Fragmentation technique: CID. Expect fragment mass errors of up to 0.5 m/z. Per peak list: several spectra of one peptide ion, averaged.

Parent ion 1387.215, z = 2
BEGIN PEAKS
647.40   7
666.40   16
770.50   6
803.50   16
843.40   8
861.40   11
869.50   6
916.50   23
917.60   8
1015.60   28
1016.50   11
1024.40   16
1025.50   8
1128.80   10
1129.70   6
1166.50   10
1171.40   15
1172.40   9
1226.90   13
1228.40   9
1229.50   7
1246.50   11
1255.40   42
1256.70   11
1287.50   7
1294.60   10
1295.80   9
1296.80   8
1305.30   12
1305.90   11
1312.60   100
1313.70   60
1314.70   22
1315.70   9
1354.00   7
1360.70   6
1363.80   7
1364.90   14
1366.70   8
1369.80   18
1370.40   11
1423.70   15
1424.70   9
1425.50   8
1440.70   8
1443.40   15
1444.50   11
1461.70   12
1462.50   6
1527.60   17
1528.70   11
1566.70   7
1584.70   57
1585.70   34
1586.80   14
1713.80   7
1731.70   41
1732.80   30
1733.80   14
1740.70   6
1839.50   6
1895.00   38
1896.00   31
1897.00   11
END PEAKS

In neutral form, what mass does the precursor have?
The neutral mass is 2772.415 Da, from (m/z − 1.00728) × 2.

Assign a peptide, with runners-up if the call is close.
TYGPVFTLYFGSQPTVVLHGYEAVK
How sure: confident, 99%

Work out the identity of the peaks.
1312.60	y12
1313.70	y12 iso1
1584.70	y15
1255.40	y23++
1731.70	y16
1895.00	y17
1585.70	y15 iso1
1896.00	y17 iso1
1732.80	y16 iso1
1015.60	y9
916.50	y8
1527.60	y14
1024.40	b9-H2O
666.40	y6
803.50	y7
1171.40	b10-H2O
1423.70	y13-NH3
1226.90	y22++
1461.70	b13
1016.50	y9 iso1
861.40	b8-H2O
1246.50	b11
1528.70	y14 iso1
1128.80	y20++
1172.40	b10-H2O iso1
1424.70	y13-NH3 iso1
917.60	y8 iso1
1440.70	y13
1025.50	b9-H2O iso1
1713.80	y16-H2O
1566.70	y15-H2O
647.40	b6-H2O
1462.50	b13 iso1
1740.70	b16-H2O

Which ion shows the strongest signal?
The annotation at m/z 1312.60 is y12, which stands for the last 12 residues (PTVVLHGYEAVK), charge 1+.

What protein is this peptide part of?
Cytochrome P450 2C12, female-specific (Cyp2c12, P11510), residues 60 to 84.

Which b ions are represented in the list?
b11 and b13.

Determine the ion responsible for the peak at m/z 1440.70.
The peak at m/z 1440.70 is the ion y13, which here means the last 13 residues (QPTVVLHGYEAVK), charge 1+.